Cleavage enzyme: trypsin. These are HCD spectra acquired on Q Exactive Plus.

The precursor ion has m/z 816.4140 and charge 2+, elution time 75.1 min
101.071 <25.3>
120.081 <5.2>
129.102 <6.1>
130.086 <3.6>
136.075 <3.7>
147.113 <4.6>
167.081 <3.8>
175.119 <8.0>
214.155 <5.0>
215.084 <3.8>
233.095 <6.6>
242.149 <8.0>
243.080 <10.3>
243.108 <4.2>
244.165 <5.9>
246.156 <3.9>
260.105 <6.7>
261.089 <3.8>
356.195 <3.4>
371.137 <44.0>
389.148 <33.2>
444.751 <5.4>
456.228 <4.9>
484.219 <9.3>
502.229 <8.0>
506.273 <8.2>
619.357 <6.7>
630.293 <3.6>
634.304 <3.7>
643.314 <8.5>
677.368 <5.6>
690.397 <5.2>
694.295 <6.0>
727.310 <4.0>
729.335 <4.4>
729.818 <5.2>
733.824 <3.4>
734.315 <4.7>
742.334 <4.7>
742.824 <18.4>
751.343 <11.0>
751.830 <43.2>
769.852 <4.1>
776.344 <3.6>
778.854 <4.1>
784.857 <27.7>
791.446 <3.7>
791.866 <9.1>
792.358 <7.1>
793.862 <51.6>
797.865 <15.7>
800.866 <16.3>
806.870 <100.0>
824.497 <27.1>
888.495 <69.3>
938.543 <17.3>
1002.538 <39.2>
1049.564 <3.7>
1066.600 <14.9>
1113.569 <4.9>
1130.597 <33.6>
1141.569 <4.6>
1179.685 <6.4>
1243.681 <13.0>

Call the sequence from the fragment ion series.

The precursor ion (m/z 816.4140, charge 2+) has a neutral mass of 1630.813 Da.

For the y series, read from the C-terminus and start from water plus a proton (19.018):
y1 175.119: +156.101 = R
y2 246.156: +71.037 = A
y4 506.273: +260.117 = perhaps L/I + M(+15.99), or P + Y (order unknown)
y5 619.357: +113.084 = L/I
y6 690.397: +71.040 = A
y7 791.446: +101.049 = T
y8 888.495: +97.049 = P
y9 1002.538: +114.043 = N
y10 1130.597: +128.059 = Q
y11 1243.681: +113.084 = L/I
End of the y ladder to MH+: 388.14 = an open gap

Beginning at a proton (1.007), read the b ions from the N-terminus:
b2 261.089: +260.082 = perhaps E + M (order unknown)
b3 389.148: +128.059 = Q
b4 502.229: +113.081 = L/I
b5 630.293: +128.064 = Q

What the steps support is [gap 260.082]QLQNPTAL[gap 260.117]AR; they leave the rest open. Any L could be I.

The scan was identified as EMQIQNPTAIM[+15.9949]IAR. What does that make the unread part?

The gap of 260.082 is EM, calculated 260.083.
The gap of 260.117 is M[+15.9949]I, calculated 260.119.
Total: 1630.817 Da calculated, 1630.813 Da from the precursor.

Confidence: near certain
Peak labels: imm Q = 101.071, y1 = 175.119, a2 = 233.095, b2-H2O = 243.080, y2 = 246.156, b2 = 261.089, int. IQN = 356.195, b3-H2O = 371.137, b3 = 389.148, y8^2 = 444.751, b4-H2O = 484.219, b4 = 502.229, y4 = 506.273, y5 = 619.357, b5 = 630.293, y12-H2O^2 = 677.368, y6 = 690.397, b6-NH3 = 727.310, y7 = 791.446, y8-CH4SO = 824.497, y8 = 888.495, y9-CH4SO = 938.543, y9 = 1002.538, y10-CH4SO = 1066.600, y10-NH3 = 1113.569, y10 = 1130.597, y11-CH4SO = 1179.685, y11 = 1243.681